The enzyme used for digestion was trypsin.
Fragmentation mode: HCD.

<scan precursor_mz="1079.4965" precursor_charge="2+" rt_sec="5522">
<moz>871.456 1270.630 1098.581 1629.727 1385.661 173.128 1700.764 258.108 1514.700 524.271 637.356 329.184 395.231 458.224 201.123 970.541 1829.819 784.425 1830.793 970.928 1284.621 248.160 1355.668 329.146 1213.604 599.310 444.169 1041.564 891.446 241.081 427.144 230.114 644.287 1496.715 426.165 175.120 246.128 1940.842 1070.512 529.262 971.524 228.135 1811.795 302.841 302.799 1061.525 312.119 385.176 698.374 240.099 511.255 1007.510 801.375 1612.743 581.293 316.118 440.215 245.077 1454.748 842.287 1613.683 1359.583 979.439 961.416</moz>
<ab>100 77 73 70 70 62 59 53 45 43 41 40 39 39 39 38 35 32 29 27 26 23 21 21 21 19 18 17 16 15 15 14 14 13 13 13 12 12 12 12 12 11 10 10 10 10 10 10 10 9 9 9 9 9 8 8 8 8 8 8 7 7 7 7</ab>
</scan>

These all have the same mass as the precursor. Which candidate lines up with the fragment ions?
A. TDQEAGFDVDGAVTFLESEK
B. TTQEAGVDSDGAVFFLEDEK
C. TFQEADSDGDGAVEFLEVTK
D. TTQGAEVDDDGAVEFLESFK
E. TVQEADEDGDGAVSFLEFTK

E, that is, TVQEADEDGDGAVSFLEFTK. The matched b and y ions number 0 for A, 0 for B, 2 for C, 0 for D and 21 for E.

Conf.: 99%
Peak labels:
* 173.128 = a2
* 201.123 = b2
* 228.135 = VQ internal
* 230.114 = QE-CO internal
* 240.099 = QE-H2O internal
* 245.077 = DE internal
* 248.160 = y2
* 258.108 = QE internal
* 329.146 = QEA internal
* 329.184 = b3
* 395.231 = y3
* 440.215 = b4-H2O
* 444.169 = QEAD internal
* 458.224 = b4
* 511.255 = b5-H2O
* 524.271 = y4
* 529.262 = b5
* 637.356 = y5
* 644.287 = b6
* 784.425 = y6
* 871.456 = y7
* 970.928 = y18-NH3++
* 979.439 = y18++
* 1041.564 = y9
* 1098.581 = y10
* 1213.604 = y11
* 1270.630 = y12
* 1385.661 = y13
* 1514.700 = y14
* 1629.727 = y15
* 1700.764 = y16
* 1811.795 = y17-H2O
* 1829.819 = y17
* 1940.842 = y18-NH3